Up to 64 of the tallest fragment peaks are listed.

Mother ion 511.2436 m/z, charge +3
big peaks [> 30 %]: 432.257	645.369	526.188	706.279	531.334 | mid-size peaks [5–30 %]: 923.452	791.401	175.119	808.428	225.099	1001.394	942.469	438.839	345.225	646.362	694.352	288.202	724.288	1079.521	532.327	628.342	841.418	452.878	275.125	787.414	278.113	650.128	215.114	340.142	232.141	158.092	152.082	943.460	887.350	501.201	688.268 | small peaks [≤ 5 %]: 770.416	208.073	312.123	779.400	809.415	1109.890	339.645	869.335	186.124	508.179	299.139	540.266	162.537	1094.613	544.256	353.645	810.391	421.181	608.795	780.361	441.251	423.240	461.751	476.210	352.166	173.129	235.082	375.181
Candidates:
  SHN(+0.98)GEPTYNVSIGR | 0.95
PTMs: deamidation on N3
Calculated mass: 1530.7063 Da
Mass error: +1.8 ppm
Share of listed intensity explained: 59%
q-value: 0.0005
Fragment ions: [(432.257, "y_4"), (645.369, "y_6"), (526.188, "b_5"), (706.279, "b_7-H2O"), (791.401, "y_7-NH3"), (175.119, "y_1"), (808.428, "y_7"), (225.099, "b_2"), (1001.394, "b_9"), (345.225, "y_3"), (724.288, "b_7"), (628.342, "y_6-NH3"), (278.113, "int YN"), (215.114, "y_2-NH3"), (232.141, "y_2"), (158.092, "y_1-NH3"), (887.350, "b_8"), (501.201, "b_9++"), (312.123, "b_6++"), (869.335, "b_8-H2O"), (508.179, "b_5-H2O"), (353.645, "b_7-H2O++"), (476.210, "int PTYN")]

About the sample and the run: The biological source of the sample is Carassius carassius. Cleavage enzyme: trypsin. MS used: Q Exactive.